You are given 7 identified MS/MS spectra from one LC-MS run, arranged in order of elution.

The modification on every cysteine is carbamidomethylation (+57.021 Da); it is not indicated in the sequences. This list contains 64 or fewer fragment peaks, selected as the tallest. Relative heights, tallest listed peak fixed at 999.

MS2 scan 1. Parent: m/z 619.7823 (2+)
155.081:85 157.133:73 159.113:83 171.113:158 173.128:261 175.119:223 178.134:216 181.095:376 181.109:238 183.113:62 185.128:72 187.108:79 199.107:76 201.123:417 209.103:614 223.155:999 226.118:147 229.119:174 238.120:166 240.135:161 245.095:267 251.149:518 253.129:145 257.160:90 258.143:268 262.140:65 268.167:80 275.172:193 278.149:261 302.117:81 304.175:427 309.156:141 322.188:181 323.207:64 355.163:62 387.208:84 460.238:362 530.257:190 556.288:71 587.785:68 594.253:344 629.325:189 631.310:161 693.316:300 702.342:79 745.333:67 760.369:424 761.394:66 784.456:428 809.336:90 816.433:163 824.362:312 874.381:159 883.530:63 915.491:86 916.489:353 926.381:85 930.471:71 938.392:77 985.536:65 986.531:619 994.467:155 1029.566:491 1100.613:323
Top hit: M(ox)PGIMVGM(ox)DQK
Est. probability: 90%
Formula: C50H87N13O17S3
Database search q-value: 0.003
Observed mass: 1237.550 Da
Order taken from the database: M1-P2, G7-D9, Q10-K11
Marked peaks: b2-CH4SO 181.095, b3-CH4SO 238.120, b2 245.095, y2-H2O 257.160, y2-NH3 258.143, y2 275.172, b3 302.117, y5-CH4SO 530.257, p-CH4SO++ 587.785, y5 594.253, y6-CH4SO 629.325, y6 693.316, y7-CH4SO 760.369, y7 824.362, y9-CH4SO 930.471, y9 994.467

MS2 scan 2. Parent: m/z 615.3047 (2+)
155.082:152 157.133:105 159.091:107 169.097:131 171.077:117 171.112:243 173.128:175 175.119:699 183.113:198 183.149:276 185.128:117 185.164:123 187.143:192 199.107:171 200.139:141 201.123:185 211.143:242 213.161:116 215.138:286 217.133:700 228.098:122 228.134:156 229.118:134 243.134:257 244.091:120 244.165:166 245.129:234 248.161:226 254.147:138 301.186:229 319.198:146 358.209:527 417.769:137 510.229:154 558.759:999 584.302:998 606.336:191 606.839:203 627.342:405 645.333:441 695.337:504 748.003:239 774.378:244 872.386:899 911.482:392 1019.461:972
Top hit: LPFCQPEGGPK
Est. probability: 99%
Formula: C55H84N14O16S
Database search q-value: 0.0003
Observed mass: 1228.595 Da
Order taken from the database: C4-Q5, P6-E7, P10-K11
Marked peaks: GP internal 155.082, a2 183.149, b2 211.143, PF-CO internal 217.133, EGG internal 244.091, y2 244.165, PF internal 245.129, y3 301.186, b3 358.209, y9++ 510.229, y10++ 558.759, y6 584.302, y7-NH3 695.337, b7 872.386, y9 1019.461

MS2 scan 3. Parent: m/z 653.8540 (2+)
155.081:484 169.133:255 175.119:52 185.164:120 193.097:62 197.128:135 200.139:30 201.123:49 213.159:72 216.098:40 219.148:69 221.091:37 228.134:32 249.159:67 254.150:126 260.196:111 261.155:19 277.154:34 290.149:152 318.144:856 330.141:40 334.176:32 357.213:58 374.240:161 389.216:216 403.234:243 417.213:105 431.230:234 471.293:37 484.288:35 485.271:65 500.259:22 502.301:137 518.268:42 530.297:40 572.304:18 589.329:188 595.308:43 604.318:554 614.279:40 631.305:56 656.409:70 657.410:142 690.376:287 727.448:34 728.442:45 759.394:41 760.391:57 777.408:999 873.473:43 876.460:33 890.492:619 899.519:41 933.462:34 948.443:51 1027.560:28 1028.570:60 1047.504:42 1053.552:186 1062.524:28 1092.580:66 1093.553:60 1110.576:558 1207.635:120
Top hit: VPGYLSTSQNLK
Est. probability: 99%
Formula: C58H95N15O19
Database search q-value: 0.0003
Observed mass: 1305.693 Da
Order taken from the database: L11-K12
Marked peaks: PG internal 155.081, a2 169.133, GY-CO internal 193.097, b2 197.128, NL-CO internal 200.139, LS internal 201.123, SQ internal 216.098, GY internal 221.091, NL internal 228.134, YL-CO internal 249.159, b3 254.150, y2 260.196, YL internal 277.154, PGY internal 318.144, SQN internal 330.141, GYL internal 334.176, y3-NH3 357.213, y3 374.240, a4 389.216, b4 417.213, PGYL internal 431.230, y4-H2O 484.288, y4-NH3 485.271, y4 502.301, b5 530.297, y5-NH3 572.304, y5 589.329, y11-H2O++ 595.308, y11++ 604.318, y6 690.376, y7-H2O 759.394, y7 777.408, y8-NH3 873.473, y8 890.492, b9 933.462, b10 1047.504, y9 1053.552, y10-NH3 1093.553, y10 1110.576, y11 1207.635

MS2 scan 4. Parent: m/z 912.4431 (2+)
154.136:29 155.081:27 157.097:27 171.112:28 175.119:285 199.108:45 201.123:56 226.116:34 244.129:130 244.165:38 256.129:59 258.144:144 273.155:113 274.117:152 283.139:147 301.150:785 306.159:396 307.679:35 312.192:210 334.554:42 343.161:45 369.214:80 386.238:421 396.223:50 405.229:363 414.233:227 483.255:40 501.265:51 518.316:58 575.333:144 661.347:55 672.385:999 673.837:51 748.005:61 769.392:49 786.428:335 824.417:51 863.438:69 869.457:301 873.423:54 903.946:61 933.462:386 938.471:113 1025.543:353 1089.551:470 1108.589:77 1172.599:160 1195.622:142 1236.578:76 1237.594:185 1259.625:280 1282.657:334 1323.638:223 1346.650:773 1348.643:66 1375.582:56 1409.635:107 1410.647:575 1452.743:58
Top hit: SGVGISSM(ox)GVM(ox)NPGLVMR
Est. probability: 99%
Formula: C74H130N22O25S3
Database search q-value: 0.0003
Observed mass: 1822.872 Da
Order taken from the database: S1-V3, G9-V10
Marked peaks: PG internal 155.081, GV internal 157.097, GI internal 171.112, y1 175.119, IS internal 201.123, b3-H2O 226.116, b3 244.129, GIS internal 258.144, a4 273.155, b4-H2O 283.139, b4 301.150, y2 306.159, a5 386.238, b5-H2O 396.223, y3 405.229, b5 414.233, b6-H2O 483.255, b6 501.265, y4 518.316, y5 575.333, y6 672.385, y7 786.428, y8 933.462, y10 1089.551, y11 1236.578, y12-CH4SO 1259.625, y13-CH4SO 1346.650, y13 1410.647

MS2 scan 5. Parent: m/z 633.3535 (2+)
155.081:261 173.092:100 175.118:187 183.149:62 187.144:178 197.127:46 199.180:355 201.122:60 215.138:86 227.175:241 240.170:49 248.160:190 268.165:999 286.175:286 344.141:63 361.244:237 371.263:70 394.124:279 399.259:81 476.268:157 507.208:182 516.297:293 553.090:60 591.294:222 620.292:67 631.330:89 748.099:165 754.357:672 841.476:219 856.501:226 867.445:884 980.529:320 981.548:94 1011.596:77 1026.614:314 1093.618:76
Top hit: ATLIIYDDLTK
Est. probability: 99%
Formula: C58H96N12O19
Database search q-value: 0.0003
Observed mass: 1264.692 Da
Order taken from the database: A1-T2, T10-K11
Marked peaks: b2-H2O 155.081, b2 173.092, TL-CO internal 187.144, TL-H2O internal 197.127, LI-CO internal 199.180, TL internal 215.138, LI internal 227.175, y2 248.160, b3-H2O 268.165, b3 286.175, y3 361.244, a4 371.263, YDD internal 394.124, b4 399.259, y4 476.268, IYDD internal 507.208, y5 591.294, y6 754.357, y7 867.445, y8 980.529, y9 1093.618

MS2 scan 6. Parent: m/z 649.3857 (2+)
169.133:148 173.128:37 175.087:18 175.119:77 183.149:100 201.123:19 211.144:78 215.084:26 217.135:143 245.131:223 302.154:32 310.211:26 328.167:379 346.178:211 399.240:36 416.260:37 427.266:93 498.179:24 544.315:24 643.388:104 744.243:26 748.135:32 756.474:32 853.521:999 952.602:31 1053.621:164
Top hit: LMTVPLVQGALR
Est. probability: 99%
Formula: C58H104N16O15S
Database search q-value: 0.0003
Observed mass: 1296.757 Da
Order taken from the database: L1-M2, G9-L11
Marked peaks: TV-CO internal 173.128, y1 175.119, PL-CO internal 183.149, TV internal 201.123, PL internal 211.144, a2 217.135, b2 245.131, VPL internal 310.211, b3-H2O 328.167, b3 346.178, y4-NH3 399.240, y4 416.260, y8++ 427.266, y5 544.315, y6 643.388, y7 756.474, y8 853.521, y9 952.602, y10 1053.621

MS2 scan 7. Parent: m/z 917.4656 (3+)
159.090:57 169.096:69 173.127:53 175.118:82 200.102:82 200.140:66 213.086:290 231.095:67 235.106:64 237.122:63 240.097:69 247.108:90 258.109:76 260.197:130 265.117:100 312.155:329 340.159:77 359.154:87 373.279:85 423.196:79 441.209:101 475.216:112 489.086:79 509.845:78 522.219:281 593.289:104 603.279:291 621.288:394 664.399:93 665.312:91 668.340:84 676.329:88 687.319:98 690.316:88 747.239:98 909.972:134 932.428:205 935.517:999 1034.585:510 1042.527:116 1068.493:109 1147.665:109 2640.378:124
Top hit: YTEQVPDVPAGNTCALVGVDQYLLK
Est. probability: 90%
Formula: C122H192N30O40S
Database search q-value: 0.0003
Observed mass: 2749.375 Da
Order taken from the database: Y1-T2, E3-Q4, P6-V8, P9-A15, G18-D20, Q21-Y22, L24-K25
Marked peaks: PA internal 169.096, PD internal 213.086, TE internal 231.095, a2 237.122, EQ-H2O internal 240.097, b2-H2O 247.108, EQ internal 258.109, y2 260.197, b2 265.117, VPD internal 312.155, PAGN internal 340.159, TEQ internal 359.154, y3 373.279, PAGNT internal 441.209, b4 522.219, a5 593.289, b5-H2O 603.279, b5 621.288, y5 664.399, y17++ 909.972, b8 932.428, y8 935.517, y9 1034.585, y10 1147.665

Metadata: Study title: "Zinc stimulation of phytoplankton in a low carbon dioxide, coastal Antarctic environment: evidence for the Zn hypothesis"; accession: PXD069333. Experimental condition: organism: marine phytoplankton community (marine metagenome); material: seawater particulate biomass on GFF filter; setting: coastal Antarctic surface ocean, shipboard incubation; treatment: unamended control. Proteins were proteolysed with trypsin. Instrument for these spectra: Orbitrap Fusion.